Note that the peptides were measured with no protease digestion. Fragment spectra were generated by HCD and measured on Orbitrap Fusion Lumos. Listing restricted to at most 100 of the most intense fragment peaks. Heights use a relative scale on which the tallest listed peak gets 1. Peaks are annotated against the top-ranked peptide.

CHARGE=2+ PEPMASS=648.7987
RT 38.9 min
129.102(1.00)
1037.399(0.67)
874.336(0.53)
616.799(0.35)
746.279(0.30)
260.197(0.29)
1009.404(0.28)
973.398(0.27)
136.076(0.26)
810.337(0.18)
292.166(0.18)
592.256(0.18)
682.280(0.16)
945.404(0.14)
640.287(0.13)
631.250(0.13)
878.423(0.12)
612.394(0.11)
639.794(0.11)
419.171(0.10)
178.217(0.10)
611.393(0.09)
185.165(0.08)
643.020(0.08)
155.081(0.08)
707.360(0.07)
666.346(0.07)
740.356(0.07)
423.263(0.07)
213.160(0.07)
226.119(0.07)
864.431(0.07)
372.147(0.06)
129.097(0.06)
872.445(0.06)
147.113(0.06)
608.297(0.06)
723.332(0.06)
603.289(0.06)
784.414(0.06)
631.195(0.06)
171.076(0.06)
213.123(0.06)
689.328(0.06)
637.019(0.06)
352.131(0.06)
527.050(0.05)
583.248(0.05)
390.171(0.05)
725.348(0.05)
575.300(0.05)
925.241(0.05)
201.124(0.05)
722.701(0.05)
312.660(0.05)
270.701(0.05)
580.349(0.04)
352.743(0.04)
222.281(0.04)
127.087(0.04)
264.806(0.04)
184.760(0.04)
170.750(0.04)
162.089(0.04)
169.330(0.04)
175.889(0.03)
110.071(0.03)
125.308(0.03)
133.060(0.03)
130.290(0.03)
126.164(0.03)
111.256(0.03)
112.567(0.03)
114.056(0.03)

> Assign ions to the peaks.
b8 (1037.40), b7 (874.34), precursor-CH4SO²⁺ (616.80), b6 (746.28), y2 (260.20), a8 (1009.40), b8-CH4SO (973.40), Y immonium (136.08), b7-CH4SO (810.34), b6-CH4SO (682.28), precursor-NH3²⁺ (640.29), b5 (631.25), y7 (878.42), precursor-H2O²⁺ (639.79), b3 (419.17), y5 (666.35), y3 (423.26), b9²⁺ (583.25)

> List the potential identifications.
1) M[+15.9949]RDPDDQYKL: almost certain, 99%

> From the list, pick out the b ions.
b3, b5, b6, b7, b8 and b9.

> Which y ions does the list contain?
y2, y3, y5 and y7.

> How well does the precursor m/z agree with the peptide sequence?
Theoretical m/z 648.7981; mass error +1.0 ppm.

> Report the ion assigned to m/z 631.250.
m/z 631.250 represents b5, namely the first 5 residues (MRDPD), charge 1+.